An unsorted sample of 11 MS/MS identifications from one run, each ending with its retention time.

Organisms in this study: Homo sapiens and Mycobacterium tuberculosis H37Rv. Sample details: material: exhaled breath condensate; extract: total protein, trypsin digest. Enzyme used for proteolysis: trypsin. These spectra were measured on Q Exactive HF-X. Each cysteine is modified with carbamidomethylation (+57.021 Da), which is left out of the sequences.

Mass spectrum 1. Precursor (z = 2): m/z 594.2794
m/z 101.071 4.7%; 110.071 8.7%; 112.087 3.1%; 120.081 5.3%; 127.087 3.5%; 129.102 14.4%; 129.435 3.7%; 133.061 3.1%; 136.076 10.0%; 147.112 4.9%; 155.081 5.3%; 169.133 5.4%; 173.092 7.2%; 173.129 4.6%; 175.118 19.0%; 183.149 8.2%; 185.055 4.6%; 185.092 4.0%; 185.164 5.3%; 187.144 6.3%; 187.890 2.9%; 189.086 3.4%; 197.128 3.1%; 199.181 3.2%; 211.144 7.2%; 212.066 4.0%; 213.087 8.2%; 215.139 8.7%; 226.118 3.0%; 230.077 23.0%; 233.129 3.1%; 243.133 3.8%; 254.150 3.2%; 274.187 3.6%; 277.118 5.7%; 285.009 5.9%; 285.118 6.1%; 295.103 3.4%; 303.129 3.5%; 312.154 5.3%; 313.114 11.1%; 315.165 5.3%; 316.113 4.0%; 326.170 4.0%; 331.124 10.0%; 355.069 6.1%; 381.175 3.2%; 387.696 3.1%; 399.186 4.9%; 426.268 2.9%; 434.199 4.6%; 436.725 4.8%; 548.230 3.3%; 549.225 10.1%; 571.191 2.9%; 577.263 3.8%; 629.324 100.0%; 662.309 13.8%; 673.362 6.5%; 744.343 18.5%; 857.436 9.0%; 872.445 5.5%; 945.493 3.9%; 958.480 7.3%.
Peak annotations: 112.087 [imm(R-NH3)] | 175.118 [y1] | 185.092 [internal-DP-CO] | 187.144 [internal-TL-CO] | 197.128 [internal-TL-H2O] | 212.066 [b2-H2O] | 213.087 [internal-DP] | 215.139 [internal-TL] | 230.077 [b2] | 303.129 [a3] | 313.114 [b3-H2O] | 315.165 [y5^2] | 326.170 [internal-LDP] | 331.124 [b3] | 629.324 [y5] | 744.343 [y6] | 857.436 [y7] | 958.480 [y8]
Possible sequences:
1) DNTLDPEVER (confident, 98%)
RT (min): 24.8

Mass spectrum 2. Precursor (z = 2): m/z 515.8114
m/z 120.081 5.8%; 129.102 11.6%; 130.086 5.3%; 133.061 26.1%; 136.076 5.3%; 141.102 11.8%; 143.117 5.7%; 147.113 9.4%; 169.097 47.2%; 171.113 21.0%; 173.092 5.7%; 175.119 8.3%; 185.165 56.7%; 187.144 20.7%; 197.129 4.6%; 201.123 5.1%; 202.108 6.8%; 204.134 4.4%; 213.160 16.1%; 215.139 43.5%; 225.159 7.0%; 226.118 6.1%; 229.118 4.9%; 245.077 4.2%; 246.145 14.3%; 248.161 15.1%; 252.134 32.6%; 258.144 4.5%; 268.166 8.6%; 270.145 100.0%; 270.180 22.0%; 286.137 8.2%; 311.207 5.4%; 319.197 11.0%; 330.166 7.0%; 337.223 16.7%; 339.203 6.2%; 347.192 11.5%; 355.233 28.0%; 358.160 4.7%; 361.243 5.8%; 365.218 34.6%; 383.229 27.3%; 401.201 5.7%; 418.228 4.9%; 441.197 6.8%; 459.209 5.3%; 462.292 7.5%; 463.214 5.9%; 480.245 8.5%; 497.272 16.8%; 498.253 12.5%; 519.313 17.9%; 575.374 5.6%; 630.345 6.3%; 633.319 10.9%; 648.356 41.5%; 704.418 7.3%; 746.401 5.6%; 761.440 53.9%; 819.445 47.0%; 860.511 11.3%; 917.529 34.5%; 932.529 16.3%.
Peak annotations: 129.102 [y1-H2O] | 130.086 [y1-NH3] | 143.117 [a2] | 147.113 [y1] | 171.113 [b2] | 248.161 [y2] | 270.180 [b3] | 319.197 [y3] | 330.166 [internal-IES] | 401.201 [internal-ESLA] | 519.313 [y5] | 630.345 [y6-H2O] | 648.356 [y6] | 761.440 [y7] | 860.511 [y8] | 917.529 [y9]
Possible sequences:
1) LGVIESLATK (confident, 99%)
Likely interfering peptide: VLDELTLTK [z=2] - 213.160 [b2] | 361.243 [y3] | 462.292 [y4] | 575.374 [y5] | 704.418 [y6] | 819.445 [y7] | 932.529 [y8]
RT (min): 40.6

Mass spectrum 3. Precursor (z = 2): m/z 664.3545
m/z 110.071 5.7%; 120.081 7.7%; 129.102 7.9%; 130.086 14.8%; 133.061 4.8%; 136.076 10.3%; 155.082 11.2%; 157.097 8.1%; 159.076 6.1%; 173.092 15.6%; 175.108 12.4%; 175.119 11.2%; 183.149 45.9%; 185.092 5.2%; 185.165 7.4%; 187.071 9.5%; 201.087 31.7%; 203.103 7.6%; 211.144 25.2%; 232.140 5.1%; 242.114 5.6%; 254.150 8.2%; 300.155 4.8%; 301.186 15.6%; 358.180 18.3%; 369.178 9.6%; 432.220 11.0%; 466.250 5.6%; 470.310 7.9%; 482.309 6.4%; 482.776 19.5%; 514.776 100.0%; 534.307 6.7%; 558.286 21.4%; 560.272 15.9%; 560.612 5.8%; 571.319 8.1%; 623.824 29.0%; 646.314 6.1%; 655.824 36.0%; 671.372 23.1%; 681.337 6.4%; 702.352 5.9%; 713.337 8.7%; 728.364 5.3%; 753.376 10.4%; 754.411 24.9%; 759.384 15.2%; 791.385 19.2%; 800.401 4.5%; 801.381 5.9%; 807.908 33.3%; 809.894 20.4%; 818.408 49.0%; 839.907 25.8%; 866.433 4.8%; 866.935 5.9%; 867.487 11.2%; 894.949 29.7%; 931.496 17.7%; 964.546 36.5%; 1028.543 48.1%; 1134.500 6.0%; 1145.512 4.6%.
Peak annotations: 129.102 [y1-H2O] | 130.086 [y1-NH3] | 159.076 [a2] | 187.071 [b2] | 300.155 [b3] | 301.186 [y3] | 358.180 [internal-PIM(+15.99)] | 466.250 [y9^2] | 482.776 [y10-CH4SO^2] | 514.776 [y10^2] | 558.286 [y6] | 571.319 [y11^2] | 671.372 [y7] | 754.411 [y8-CH4SO] | 800.401 [y8-H2O] | 801.381 [y8-NH3] | 818.408 [y8] | 867.487 [y9-CH4SO] | 931.496 [y9] | 964.546 [y10-CH4SO] | 1028.543 [y10]
Possible sequences:
1) ADIPIM(+15.99)LGAEGPK (probable, 90%)
RT (min): 43.8

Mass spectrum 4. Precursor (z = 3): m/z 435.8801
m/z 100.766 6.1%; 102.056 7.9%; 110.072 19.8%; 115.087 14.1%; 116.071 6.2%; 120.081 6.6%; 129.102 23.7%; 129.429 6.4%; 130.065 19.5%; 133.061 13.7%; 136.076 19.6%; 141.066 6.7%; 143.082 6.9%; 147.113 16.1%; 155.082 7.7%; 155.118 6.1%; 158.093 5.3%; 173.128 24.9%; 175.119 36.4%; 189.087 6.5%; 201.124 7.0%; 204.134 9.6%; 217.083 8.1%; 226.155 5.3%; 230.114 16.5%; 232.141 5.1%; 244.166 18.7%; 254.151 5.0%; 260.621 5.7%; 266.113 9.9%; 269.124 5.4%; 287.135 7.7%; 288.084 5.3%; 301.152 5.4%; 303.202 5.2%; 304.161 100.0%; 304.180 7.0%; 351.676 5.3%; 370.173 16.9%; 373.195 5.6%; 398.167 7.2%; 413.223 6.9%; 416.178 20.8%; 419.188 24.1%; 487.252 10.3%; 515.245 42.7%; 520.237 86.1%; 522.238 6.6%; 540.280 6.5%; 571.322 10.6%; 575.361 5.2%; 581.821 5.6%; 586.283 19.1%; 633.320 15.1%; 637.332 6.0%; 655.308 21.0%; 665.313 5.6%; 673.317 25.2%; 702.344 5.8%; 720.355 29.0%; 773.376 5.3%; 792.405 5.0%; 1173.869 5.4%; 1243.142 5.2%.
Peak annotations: 102.056 [imm(E)] | 158.093 [y1-NH3] | 173.128 [internal-SI-CO] | 175.119 [y1] | 189.087 [internal-TD-CO] | 201.124 [internal-SI] | 217.083 [internal-TD] | 260.621 [y4^2] | 287.135 [y2-NH3] | 288.084 [internal-GDD] | 301.152 [b3] | 304.161 [y2] | 351.676 [y6-H2O^2] | 398.167 [b4-H2O] | 416.178 [b4] | 419.188 [y3] | 487.252 [a5] | 515.245 [b5] | 520.237 [y4] | 586.283 [b6] | 633.320 [y5] | 655.308 [b7-H2O] | 673.317 [b7] | 702.344 [y6-H2O] | 720.355 [y6] | 773.376 [y7-H2O]
Possible sequences:
1) KGDDVASITDER (confident, 99%)
RT (min): 18.5

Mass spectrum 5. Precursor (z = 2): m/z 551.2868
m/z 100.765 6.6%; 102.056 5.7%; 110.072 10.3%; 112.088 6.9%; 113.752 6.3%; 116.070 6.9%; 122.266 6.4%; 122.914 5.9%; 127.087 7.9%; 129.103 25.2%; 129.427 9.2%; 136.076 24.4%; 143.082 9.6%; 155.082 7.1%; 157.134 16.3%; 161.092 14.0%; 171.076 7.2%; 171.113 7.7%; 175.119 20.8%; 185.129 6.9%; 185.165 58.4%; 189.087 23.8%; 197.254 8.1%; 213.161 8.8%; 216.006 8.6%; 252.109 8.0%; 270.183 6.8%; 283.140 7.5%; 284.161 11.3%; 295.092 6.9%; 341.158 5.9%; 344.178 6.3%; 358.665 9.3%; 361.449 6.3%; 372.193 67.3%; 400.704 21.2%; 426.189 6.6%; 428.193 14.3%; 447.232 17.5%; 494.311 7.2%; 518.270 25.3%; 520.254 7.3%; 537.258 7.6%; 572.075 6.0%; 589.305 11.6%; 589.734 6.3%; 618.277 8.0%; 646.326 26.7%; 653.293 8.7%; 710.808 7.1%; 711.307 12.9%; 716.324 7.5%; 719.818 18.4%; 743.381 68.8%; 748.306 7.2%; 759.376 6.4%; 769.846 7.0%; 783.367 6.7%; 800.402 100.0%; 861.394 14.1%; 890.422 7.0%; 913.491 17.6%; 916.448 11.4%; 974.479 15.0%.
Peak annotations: 112.088 [imm(R-NH3)] | 127.087 [internal-GP-CO] | 143.082 [internal-AA] | 155.082 [internal-GP] | 161.092 [a2] | 171.076 [b2-H2O] | 171.113 [internal-IG] | 175.119 [y1] | 189.087 [b2] | 283.140 [internal-GPGA] | 284.161 [b3-H2O] | 372.193 [y8^2] | 400.704 [y9^2] | 447.232 [y4] | 518.270 [y5] | 589.305 [y6] | 646.326 [y7] | 743.381 [y8] | 783.367 [y9-NH3] | 800.402 [y9] | 913.491 [y10]
Possible sequences:
1) TSIGPGAASGQR (confident, 99%)
RT (min): 16.0

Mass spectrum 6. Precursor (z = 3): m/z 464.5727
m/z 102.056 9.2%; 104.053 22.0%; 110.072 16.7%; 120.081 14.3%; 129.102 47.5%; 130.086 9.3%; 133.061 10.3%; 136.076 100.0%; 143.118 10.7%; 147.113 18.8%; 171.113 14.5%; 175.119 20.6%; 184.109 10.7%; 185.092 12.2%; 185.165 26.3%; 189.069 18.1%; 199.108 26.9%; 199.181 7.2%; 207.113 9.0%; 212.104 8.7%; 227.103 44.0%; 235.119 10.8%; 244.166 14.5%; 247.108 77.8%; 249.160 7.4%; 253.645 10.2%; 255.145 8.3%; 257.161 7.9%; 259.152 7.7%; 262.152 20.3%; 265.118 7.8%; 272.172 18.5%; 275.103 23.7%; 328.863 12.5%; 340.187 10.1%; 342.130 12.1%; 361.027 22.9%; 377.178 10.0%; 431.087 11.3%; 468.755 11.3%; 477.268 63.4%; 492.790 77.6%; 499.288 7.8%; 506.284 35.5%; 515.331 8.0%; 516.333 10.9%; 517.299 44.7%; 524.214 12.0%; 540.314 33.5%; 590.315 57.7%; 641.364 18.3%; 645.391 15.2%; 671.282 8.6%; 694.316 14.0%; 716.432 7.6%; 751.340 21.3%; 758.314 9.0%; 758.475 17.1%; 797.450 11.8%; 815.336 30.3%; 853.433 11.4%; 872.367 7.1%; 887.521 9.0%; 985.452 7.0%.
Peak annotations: 102.056 [a1] | 129.102 [y1-H2O] | 130.086 [y1-NH3] | 136.076 [imm(Y)] | 147.113 [y1] | 259.152 [y5^2] | 265.118 [a2] | 275.103 [b2-H2O] | 328.863 [y9^3] | 340.187 [internal-PEL] | 342.130 [internal-DPE] | 492.790 [y9^2] | 499.288 [y5-H2O] | 517.299 [y5] | 645.391 [y6] | 758.475 [y7] | 887.521 [y8]
Possible sequences:
1) EYDPELKPATTK (confident, 99%)
Likely interfering peptide: LGSFM(+15.99)DSR [z=2] - 171.113 [b2] | 175.119 [y1] | 262.152 [y2] | 377.178 [y3] | 524.214 [y4] | 671.282 [y5] | 758.314 [y6] | 815.336 [y7]
RT (min): 19.1

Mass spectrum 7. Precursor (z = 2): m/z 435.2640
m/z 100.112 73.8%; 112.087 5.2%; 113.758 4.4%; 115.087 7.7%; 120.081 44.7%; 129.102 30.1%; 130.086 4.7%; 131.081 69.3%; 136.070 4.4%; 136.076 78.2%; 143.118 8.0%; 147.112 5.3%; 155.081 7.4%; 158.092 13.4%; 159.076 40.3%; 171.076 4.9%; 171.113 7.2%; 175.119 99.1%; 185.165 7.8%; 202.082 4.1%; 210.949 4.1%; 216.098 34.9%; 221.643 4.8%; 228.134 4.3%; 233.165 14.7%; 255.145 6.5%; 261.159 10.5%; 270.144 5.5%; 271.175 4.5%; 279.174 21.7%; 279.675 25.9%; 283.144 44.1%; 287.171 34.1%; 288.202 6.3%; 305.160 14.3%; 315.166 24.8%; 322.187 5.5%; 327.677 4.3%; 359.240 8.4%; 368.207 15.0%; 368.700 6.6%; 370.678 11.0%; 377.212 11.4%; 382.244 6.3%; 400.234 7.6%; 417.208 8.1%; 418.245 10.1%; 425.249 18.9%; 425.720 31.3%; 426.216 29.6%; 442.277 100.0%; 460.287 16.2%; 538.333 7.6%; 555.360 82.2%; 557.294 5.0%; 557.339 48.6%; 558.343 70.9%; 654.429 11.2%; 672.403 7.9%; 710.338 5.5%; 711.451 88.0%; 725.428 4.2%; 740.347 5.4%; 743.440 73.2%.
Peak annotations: 112.087 [imm(R-NH3)] | 131.081 [a2] | 143.118 [internal-GL-CO] | 155.081 [internal-PG] | 158.092 [y1-NH3] | 159.076 [b2] | 171.113 [internal-GL] | 175.119 [y1] | 216.098 [b3] | 221.643 [y4^2] | 228.134 [internal-AGV] | 271.175 [y2-NH3] | 287.171 [a4] | 288.202 [y2] | 315.166 [b4] | 425.249 [y4-NH3] | 442.277 [y4] | 538.333 [y5-NH3] | 555.360 [y5] | 654.429 [y6] | 711.451 [y7]
Possible sequences:
1) SAGVIPGLR (confident, 99%)
RT (min): 34.4

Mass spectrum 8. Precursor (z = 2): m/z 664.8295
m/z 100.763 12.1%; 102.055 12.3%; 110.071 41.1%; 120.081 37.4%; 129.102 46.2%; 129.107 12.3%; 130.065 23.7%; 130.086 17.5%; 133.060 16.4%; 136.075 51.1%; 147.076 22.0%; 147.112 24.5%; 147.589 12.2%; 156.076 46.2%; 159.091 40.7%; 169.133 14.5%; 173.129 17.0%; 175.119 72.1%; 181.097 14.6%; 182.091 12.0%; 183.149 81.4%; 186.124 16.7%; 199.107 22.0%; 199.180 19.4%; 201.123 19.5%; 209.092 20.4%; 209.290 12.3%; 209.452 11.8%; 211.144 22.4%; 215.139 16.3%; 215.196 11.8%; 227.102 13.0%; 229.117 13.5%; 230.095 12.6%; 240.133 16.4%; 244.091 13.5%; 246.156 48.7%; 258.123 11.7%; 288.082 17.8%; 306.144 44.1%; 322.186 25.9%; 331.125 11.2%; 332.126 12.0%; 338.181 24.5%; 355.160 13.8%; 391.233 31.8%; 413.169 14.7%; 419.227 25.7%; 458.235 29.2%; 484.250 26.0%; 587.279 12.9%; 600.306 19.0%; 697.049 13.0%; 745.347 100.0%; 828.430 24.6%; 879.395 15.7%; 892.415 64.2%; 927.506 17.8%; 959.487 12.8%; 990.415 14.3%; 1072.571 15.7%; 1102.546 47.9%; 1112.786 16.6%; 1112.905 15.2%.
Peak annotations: 102.055 [a1] | 120.081 [imm(F)] | 175.119 [y1] | 199.107 [a2] | 209.092 [b2-H2O] | 227.102 [b2] | 246.156 [y2] | 306.144 [b3-H2O] | 413.169 [internal-EPDA] | 419.227 [b4-H2O] | 458.235 [y4] | 587.279 [y5] | 600.306 [y11^2] | 745.347 [y7] | 892.415 [y8] | 1102.546 [y10]
Possible sequences:
1) EPPLFGTEPDAR (confident, 99%)
RT (min): 38.6

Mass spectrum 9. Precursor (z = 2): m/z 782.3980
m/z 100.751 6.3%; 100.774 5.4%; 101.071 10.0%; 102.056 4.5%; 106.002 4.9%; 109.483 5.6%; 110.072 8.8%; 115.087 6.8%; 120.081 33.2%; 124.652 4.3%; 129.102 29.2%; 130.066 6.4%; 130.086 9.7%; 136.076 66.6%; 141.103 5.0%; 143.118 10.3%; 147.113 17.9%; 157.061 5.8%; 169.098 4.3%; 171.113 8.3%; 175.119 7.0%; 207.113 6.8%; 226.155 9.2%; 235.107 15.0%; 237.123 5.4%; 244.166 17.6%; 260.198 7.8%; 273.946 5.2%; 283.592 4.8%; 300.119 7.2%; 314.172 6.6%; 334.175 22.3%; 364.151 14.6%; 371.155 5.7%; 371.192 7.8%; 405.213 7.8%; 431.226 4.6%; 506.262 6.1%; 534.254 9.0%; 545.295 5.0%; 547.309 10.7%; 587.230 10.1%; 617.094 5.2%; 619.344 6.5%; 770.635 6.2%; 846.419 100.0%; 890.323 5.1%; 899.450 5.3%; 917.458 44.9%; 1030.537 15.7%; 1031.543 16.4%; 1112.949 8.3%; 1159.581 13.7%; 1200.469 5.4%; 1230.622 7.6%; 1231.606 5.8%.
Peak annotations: 102.056 [imm(E)] | 129.102 [y1-H2O] | 130.086 [y1-NH3] | 136.076 [imm(Y)] | 141.103 [internal-AP-CO] | 143.118 [a2] | 147.113 [y1] | 169.098 [internal-AP] | 171.113 [b2] | 207.113 [internal-YA-CO] | 235.107 [internal-YA] | 260.198 [y2] | 300.119 [internal-PSD] | 314.172 [internal-AEL] | 334.175 [b3] | 364.151 [internal-YAE] | 371.155 [internal-APSD] | 405.213 [b4] | 506.262 [a5] | 534.254 [b5] | 547.309 [y5] | 587.230 [internal-PSDASE] | 846.419 [y8] | 899.450 [y9-H2O] | 917.458 [y9] | 1030.537 [y10] | 1031.543 [y10+i] | 1159.581 [y11] | 1230.622 [y12]
Possible sequences:
1) GIYAELAPSDASELK (confident, 99%)
RT (min): 46.5

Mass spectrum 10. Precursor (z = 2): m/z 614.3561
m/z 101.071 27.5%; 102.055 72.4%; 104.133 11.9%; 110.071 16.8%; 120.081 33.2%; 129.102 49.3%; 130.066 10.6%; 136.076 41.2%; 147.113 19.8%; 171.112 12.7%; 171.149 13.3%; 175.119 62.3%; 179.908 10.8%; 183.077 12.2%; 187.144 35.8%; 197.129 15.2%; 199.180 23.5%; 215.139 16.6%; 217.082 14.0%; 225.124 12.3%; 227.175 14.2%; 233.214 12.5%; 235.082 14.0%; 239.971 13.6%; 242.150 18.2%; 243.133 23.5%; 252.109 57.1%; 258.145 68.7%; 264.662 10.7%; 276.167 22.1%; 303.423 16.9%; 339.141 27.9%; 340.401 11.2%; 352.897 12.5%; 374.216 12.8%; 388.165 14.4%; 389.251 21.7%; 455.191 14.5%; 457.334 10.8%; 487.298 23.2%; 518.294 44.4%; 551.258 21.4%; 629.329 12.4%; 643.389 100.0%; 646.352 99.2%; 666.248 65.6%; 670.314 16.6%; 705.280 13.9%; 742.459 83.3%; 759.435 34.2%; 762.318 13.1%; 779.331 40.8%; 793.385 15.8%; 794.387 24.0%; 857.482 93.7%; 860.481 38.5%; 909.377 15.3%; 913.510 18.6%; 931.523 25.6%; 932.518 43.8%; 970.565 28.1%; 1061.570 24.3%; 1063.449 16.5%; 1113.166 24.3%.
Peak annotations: 101.071 [imm(Q)] | 175.119 [y1] | 258.145 [b3] | 374.216 [y3] | 487.298 [y4] | 643.389 [y6] | 742.459 [y7] | 857.482 [y8] | 970.565 [y9]
Possible sequences:
1) SGLLDVGVIQAR (confident, 99%)
Likely interfering peptide: NHSPDDIEATIQEITR [z=3] - 252.109 [b2] | 276.167 [y2] | 339.141 [b3] | 389.251 [y3] | 518.294 [y4] | 646.352 [y5] | 666.248 [b6] | 759.435 [y6] | 779.331 [b7] | 860.481 [y7] | 931.523 [y8]
RT (min): 52.0

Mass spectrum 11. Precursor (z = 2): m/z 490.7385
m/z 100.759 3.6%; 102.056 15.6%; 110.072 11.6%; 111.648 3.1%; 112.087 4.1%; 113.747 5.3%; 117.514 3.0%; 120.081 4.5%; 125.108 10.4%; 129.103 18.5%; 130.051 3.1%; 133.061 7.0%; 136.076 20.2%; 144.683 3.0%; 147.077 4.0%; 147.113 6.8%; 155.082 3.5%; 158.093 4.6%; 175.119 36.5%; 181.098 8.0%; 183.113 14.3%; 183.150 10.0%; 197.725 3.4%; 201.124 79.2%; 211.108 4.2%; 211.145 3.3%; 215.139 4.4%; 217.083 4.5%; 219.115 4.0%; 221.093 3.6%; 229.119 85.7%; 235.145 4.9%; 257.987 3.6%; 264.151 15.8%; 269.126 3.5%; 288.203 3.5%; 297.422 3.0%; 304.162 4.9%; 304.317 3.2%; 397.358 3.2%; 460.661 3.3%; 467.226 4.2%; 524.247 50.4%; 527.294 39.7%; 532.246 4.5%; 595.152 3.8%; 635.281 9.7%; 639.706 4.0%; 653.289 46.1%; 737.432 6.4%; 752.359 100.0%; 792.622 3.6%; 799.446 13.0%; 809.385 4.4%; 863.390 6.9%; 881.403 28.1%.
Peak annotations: 102.056 [imm(E)] | 112.087 [imm(R-NH3)] | 136.076 [imm(Y)] | 158.093 [y1-NH3] | 175.119 [y1] | 201.124 [a2] | 211.108 [b2-H2O] | 221.093 [internal-GY] | 229.119 [b2] | 304.162 [y2] | 467.226 [y3] | 524.247 [y4] | 635.281 [y5-H2O] | 653.289 [y5] | 752.359 [y6] | 863.390 [y7-H2O] | 881.403 [y7]
Possible sequences:
1) VEVEGYER (confident, 99%)
RT (min): 19.1